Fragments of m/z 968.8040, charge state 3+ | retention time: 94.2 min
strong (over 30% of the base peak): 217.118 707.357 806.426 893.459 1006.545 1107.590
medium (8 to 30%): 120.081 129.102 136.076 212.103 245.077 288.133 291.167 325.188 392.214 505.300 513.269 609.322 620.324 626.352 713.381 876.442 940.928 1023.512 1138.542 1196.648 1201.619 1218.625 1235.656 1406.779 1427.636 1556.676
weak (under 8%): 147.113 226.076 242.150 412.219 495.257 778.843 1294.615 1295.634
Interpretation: LPNSTLSYFDSSDELQTLSVSDLTSGK - 98%
Elemental formula: C125H198N30O49; Calculated mass: 2903.3924 Da; Mass error: -0.8 ppm; Bond coverage: 21 of 26; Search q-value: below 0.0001; Source protein: Glutaredoxin-dependent peroxiredoxin (LOC104644379, A0A3Q7ILP6); Residues: 74-100
Explained peaks:
893.459 y9
1006.545 y10
1107.590 y11
707.357 y7
806.426 y8
1138.542 b10
291.167 y3
392.214 y4
120.081 imm(F)
1556.676 b14
876.442 b8
245.077 int(DE)
626.352 b6
136.076 imm(Y)
620.324 y6
212.103 int(PN)
325.188 b3
1218.625 y12-NH3
1235.656 y12
513.269 b5
505.300 y5
1023.512 b9
1427.636 b13
129.102 y1-H2O
609.322 b6-NH3
713.381 b7
412.219 b4
242.150 int(LQ)
495.257 b5-H2O
147.113 y1

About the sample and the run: The origin of the sample is Solanum lycopersicum. Recorded for this sample: strain: Micro-Tom; material: stamens from 10 mm floral buds. Cleavage enzyme: trypsin. Instrument: Q Exactive.